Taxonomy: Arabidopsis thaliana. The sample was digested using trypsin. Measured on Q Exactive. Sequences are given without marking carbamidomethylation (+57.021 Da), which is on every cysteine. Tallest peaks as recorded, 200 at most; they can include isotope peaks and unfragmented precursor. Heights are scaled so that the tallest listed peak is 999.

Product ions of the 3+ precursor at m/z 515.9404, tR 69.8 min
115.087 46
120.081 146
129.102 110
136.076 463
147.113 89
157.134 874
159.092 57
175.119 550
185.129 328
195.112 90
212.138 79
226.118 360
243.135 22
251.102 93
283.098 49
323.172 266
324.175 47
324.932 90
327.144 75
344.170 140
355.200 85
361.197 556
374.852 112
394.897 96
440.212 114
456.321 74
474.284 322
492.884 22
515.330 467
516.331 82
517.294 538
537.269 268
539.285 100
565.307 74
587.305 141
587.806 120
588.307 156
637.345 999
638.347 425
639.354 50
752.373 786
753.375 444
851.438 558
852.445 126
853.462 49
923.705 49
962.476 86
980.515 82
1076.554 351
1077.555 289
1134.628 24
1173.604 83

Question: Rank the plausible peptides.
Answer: ALSTPPQVDYIWR
Posterior probability: 0.99
Could also be: none close

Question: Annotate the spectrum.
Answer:
* 136.076 = Y immonium
* 157.134 = a2
* 159.092 = W immonium
* 175.119 = y1
* 185.129 = b2
* 195.112 = internal PP
* 226.118 = internal PQ
* 323.172 = internal PPQ
* 324.175 = internal PPQ isotope
* 344.170 = y2-NH3
* 355.200 = b4-H2O
* 361.197 = y2
* 440.212 = internal PQVD
* 474.284 = y3
* 537.269 = internal PPQVD
* 587.305 = y9++
* 587.806 = y9++ isotope
* 588.307 = y9++ 2nd isotope
* 637.345 = y4
* 638.347 = y4 isotope
* 639.354 = y4 2nd isotope
* 752.373 = y5
* 753.375 = y5 isotope
* 851.438 = y6
* 852.445 = y6 isotope
* 962.476 = y7-NH3
* 1076.554 = y8
* 1077.555 = y8 isotope
* 1173.604 = y9

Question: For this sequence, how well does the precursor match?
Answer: Since the calculated m/z is 515.9402, the error works out to +0.4 ppm.

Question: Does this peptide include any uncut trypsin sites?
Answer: Zero missed sites.